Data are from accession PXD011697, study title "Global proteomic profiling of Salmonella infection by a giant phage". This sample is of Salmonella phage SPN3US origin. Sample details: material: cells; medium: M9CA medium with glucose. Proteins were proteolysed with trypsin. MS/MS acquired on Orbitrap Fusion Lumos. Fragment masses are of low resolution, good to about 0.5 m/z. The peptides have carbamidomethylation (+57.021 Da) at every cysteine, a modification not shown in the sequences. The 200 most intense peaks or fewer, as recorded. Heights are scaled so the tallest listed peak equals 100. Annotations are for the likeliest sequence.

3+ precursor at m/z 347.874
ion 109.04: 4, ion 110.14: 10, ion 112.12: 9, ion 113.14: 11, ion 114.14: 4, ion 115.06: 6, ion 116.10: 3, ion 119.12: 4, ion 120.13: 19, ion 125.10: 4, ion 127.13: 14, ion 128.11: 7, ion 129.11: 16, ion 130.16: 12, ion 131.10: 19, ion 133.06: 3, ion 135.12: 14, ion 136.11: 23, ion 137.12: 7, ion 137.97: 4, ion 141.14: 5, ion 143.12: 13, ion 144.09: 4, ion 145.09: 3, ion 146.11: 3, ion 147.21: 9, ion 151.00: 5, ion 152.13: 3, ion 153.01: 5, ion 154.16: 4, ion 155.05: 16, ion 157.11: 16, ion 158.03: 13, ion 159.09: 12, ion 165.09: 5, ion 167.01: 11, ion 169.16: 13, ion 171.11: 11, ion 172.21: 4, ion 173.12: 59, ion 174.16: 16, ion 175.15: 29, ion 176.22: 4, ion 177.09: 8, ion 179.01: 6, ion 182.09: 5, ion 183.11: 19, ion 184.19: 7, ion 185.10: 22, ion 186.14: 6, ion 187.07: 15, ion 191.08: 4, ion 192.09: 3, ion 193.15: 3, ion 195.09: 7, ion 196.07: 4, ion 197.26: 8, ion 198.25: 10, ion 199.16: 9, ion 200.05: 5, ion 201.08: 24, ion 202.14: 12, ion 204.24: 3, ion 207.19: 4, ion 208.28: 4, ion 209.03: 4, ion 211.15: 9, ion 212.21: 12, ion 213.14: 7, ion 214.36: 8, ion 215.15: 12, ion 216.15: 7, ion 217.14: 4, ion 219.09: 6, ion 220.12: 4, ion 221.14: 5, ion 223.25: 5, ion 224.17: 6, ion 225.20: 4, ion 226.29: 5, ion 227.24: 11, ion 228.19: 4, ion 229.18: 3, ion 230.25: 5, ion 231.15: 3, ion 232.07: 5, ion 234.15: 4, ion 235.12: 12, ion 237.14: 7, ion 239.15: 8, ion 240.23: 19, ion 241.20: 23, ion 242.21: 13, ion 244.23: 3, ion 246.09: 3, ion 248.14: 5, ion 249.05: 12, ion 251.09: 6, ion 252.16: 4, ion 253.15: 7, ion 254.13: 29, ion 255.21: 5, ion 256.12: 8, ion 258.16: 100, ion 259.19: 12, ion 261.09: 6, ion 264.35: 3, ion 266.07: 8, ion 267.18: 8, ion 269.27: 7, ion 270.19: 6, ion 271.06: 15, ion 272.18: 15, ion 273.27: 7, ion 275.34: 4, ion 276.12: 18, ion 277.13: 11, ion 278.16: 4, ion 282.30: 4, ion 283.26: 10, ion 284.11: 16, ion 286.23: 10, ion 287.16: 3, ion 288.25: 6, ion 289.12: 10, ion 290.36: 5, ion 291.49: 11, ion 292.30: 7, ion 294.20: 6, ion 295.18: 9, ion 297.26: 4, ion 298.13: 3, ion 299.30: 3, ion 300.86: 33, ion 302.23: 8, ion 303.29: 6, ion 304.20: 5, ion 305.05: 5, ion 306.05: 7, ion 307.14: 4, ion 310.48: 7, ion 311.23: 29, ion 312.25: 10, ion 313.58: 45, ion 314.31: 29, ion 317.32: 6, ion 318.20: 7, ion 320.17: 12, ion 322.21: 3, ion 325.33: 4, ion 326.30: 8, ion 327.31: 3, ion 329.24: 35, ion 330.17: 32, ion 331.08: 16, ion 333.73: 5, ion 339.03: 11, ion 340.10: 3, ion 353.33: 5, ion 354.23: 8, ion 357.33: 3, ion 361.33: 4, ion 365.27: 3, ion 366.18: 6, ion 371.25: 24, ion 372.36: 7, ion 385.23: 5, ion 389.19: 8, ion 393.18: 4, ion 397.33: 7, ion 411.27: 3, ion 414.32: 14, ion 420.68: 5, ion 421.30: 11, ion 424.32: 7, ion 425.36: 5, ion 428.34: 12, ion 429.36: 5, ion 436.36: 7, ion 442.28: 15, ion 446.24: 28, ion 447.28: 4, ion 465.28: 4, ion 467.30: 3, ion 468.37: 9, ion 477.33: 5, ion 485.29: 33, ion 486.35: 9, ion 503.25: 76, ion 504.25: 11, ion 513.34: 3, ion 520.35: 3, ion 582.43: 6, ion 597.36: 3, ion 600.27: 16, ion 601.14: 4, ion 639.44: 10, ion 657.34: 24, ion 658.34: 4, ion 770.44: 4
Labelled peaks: y1+ +R 175.15, y2+ +T 276.12, y3+ +L 389.19, y4+ +G 446.24, y5+ +G 503.25, y6+ +P 600.27, y6++ 300.86, y7+ +G 657.34, y7++ 329.24, y8+ +L 770.44, y9++ +A 421.30, b2+ +IS 201.08, b4+ +AL 385.23, b5+ +G 442.28, y1-H2O+ 157.11, y2-H2O+ 258.16, y3-H2O+ 371.25, b2-H2O+ 183.11, b3-H2O+ 254.13, a2+ 173.12, y3-H2O+ isotope 372.36, y4+ isotope 447.28, y5+ isotope 504.25, y6+ isotope 601.14, y7+ isotope 658.34
Peptide matches:
1. ISALGPGGLTR - 0.99
Calculated mass: 1040.5978 Da | Bonds covered: 9 of 10 | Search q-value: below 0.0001